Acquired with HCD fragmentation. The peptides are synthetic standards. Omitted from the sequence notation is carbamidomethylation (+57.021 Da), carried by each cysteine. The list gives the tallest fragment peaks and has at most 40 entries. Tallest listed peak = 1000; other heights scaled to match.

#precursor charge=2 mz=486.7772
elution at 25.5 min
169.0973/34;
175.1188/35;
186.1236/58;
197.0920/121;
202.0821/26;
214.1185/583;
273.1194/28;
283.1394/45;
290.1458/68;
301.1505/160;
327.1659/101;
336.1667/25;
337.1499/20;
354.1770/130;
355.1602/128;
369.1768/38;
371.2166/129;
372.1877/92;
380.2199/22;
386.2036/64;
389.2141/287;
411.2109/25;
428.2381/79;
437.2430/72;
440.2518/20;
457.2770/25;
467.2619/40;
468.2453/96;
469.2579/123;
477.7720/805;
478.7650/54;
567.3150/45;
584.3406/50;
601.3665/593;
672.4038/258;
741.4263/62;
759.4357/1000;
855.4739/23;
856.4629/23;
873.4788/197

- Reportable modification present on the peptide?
  No modification to report.

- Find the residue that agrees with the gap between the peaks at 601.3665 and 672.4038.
  Gap: 71.0373 | Match: alanine (A) | Residue mass: 71.0371

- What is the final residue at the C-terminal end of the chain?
  Arginine, i.e. R.

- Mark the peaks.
  175.1188	y1
290.1458	y2
389.2141	y3
601.3665	y5
672.4038	y6
759.4357	y7
380.2199	y7^2+
873.4788	y8
437.2430	y8^2+
214.1185	b2
301.1505	b3
372.1877	b4
584.3406	b6
273.1194	y2-NH3
741.4263	y7-H2O
371.2166	y7-H2O^2+
855.4739	y8-H2O
428.2381	y8-H2O^2+
197.0920	b2-NH3
283.1394	b3-H2O
354.1770	b4-H2O
355.1602	b4-NH3
467.2619	b5-H2O
468.2453	b5-NH3
567.3150	b6-NH3
186.1236	a2
477.7720	prec-H2O^2+
202.0821	internal-NS
386.2036	internal-NSAL

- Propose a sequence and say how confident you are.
  VNSALVVDR
Probability: 99%

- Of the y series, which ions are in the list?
  y1, y2, y3, y5, y6, y7 and y8.